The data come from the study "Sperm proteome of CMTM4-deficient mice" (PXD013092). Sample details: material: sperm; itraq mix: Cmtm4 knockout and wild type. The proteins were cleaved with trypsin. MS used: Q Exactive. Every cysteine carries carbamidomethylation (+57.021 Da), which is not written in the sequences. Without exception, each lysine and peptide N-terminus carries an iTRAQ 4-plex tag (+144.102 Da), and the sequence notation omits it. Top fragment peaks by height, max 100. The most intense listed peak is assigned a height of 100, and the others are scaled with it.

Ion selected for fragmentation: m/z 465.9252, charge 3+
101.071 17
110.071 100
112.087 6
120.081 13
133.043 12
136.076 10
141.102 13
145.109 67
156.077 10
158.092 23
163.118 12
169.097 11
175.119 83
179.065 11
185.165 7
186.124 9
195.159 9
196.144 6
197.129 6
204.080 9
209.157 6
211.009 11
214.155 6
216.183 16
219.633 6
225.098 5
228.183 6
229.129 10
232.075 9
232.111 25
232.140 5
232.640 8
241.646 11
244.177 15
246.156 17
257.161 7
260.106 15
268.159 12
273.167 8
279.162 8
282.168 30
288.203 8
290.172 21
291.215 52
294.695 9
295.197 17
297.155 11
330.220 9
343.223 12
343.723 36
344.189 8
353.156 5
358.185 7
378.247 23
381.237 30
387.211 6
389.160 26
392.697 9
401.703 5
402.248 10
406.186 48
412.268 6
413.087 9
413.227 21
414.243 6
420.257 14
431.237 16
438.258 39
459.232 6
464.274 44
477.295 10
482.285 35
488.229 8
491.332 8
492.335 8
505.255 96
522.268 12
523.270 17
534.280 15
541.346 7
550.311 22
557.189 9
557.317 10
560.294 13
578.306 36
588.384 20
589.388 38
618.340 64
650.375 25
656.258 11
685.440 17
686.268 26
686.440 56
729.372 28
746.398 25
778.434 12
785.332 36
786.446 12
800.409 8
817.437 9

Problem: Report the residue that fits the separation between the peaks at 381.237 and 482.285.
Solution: Observed 101.048, residue mass 101.048, matched to threonine (T).

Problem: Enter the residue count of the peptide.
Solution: 11 residues in total.

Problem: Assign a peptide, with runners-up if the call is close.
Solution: HVTPAQIVCAR
P(correct): 99%

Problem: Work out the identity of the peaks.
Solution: immonium Q 101.071; immonium H 110.071; immonium R-NH3 112.087; immonium C(cam) 133.043; int. PA-CO 141.102; intact tag 145.109; y1-NH3 158.092; int. PA 169.097; y1 175.119; int. CA-CO 204.080; y2-NH3 229.129; int. CA 232.075; int. VC-CO 232.111; b3-H2O^2 232.640; b3^2 241.646; y2 246.156; int. VC 260.106; b1 282.168; b4^2 290.172; int. PAQ 297.155; b2 381.237; y3-NH3 389.160; y3 406.186; b3-H2O 464.274; b3 482.285; y4-NH3 488.229; y4 505.255; y5 618.340; b5 650.375; y6-NH3 729.372; y6 746.398; b6 778.434; y7-NH3 800.409; y7 817.437

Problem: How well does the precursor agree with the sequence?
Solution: Against the calculated m/z of 465.9264, the error is -2.6 ppm.

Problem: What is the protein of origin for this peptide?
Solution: Radial spoke head protein 6 homolog A (Rsph6a, Q8CDR2), residues 434 to 444.

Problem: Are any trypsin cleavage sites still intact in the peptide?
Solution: None.